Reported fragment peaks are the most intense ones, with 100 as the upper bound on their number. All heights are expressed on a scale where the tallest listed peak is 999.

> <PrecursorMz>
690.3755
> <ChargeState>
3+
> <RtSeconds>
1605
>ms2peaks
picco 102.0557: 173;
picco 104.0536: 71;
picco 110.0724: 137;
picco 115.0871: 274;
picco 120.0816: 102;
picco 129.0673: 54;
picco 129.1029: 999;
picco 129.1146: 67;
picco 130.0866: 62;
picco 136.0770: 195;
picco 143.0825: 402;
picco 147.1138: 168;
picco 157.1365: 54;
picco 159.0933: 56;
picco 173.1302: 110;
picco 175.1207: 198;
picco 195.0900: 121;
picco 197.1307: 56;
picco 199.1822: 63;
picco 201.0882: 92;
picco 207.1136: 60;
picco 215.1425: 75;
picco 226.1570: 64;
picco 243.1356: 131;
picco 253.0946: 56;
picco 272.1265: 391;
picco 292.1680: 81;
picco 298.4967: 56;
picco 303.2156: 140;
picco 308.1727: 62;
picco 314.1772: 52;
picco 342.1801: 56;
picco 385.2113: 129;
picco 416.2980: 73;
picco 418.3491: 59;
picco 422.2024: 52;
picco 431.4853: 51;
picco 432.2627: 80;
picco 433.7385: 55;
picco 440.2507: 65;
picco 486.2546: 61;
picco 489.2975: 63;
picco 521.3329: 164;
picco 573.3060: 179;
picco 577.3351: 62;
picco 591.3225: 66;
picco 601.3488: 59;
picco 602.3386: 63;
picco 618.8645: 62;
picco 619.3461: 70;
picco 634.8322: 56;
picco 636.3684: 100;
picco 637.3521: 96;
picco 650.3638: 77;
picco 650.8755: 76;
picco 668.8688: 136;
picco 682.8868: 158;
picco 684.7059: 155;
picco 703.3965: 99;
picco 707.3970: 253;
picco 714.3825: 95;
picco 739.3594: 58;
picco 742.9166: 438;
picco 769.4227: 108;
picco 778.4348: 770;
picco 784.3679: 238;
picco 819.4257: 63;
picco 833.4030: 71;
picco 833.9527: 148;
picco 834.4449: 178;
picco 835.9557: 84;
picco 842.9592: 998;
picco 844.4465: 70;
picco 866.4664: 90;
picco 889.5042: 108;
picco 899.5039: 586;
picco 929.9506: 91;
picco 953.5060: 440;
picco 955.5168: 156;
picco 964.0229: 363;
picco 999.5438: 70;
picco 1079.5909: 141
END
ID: AAELEAANERLQELDRLK
Conf.: 0.99
Also possible: -
Mods: none; Formula: C87H149N27O31; Calculated mass: 2068.0913 Da; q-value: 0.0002; Protein match: histidine kinase (C3Y92_03160, A0A4V0YQH2); Residues: 379-396; Precursor neutral mass: 2068.105 Da
Fragment assignments: y1 147.1138, y3 416.2980, y11 2+ 707.3970, y12 2+ 742.9166, y13 2+ 778.4348, y14 2+ 842.9592, y15 2+ 899.5039, y16 2+ 964.0229, y17 2+ 999.5438, b2 143.0825, b3 272.1265, b4 385.2113, y1-H2O 129.1029, y1-NH3 130.0866, y9-NH3 2+ 577.3351, y13-H2O 2+ 769.4227, y14-H2O 2+ 833.9527, y14-NH3 2+ 834.4449, y16-NH3 2+ 955.5168, a2 115.0871, p-NH3 3+ 684.7059, int(AE) 201.0882, int(EL-CO) 215.1425, int(EL) 243.1356, Imm-E 102.0557, Imm-R 129.1146

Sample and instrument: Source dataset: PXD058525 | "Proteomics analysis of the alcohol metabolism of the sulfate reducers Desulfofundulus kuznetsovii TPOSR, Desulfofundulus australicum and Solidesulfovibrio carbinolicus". Mid-exponential cells pelleted, sonicated, reduced (DTT), urea-denatured, acrylamide-alkylated, protein aggregation capture on magnetic beads, on-bead trypsin digestion, C8 cleanup; label-free nLC-MS/MS on Orbitrap Exploris 480. Conditions of this sample: material: cells; genotype: wild type; treatment: electron donor: ethanol; dose: 20 mM; medium: sulfate basal medium with cobalt and vitamin B12; time: mid-exponential phase. Proteins were subjected to digestion with trypsin. Spectra were acquired by HCD fragmentation; the instrument was Orbitrap Exploris 480.